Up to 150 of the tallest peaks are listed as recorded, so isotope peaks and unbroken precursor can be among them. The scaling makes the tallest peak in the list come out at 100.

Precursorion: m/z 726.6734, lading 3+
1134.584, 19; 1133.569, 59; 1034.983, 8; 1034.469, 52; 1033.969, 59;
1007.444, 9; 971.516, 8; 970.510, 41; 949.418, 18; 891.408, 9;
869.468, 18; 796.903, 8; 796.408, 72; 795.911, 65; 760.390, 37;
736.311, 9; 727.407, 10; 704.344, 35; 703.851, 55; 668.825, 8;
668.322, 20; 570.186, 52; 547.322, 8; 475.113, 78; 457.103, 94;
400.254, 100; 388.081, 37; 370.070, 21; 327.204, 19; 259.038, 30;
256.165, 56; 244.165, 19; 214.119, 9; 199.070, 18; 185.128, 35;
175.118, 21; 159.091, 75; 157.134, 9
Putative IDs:
* C(+39.99)DESIALAAMYTANHFPGVK | 75%
Annotation: 157.134 = int IA-CO | 185.128 = int IA | 256.165 = int ALA | 259.038 = b2 | 327.204 = int ALAA | 370.070 = b3-H2O | 388.081 = b3 | 400.254 = y4 | 457.103 = b4-H2O | 475.113 = b4 | 547.322 = y5 | 570.186 = b5-H2O | 668.322 = y12 2+ | 668.825 = y12 2+ isotope | 703.851 = y13 2+ | 760.390 = y14 2+ | 795.911 = y15 2+ | 796.408 = y15 2+ isotope | 796.903 = y15 2+ 2nd isotope | 869.468 = y8 | 970.510 = y9 | 971.516 = y9 isotope | 1007.444 = b19-H2O 2+ | 1133.569 = y10

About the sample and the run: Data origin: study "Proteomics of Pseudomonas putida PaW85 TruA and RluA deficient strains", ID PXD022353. The sample material stems from Pseudomonas putida KT2440. Sample details: strain: PaW85 (KT2440 isogenic); material: whole cells; genotype: wild type; medium: M9 glucose + casamino acids; time: mid-log phase. Digestion was done with trypsin. The measurements were made on LTQ Orbitrap XL.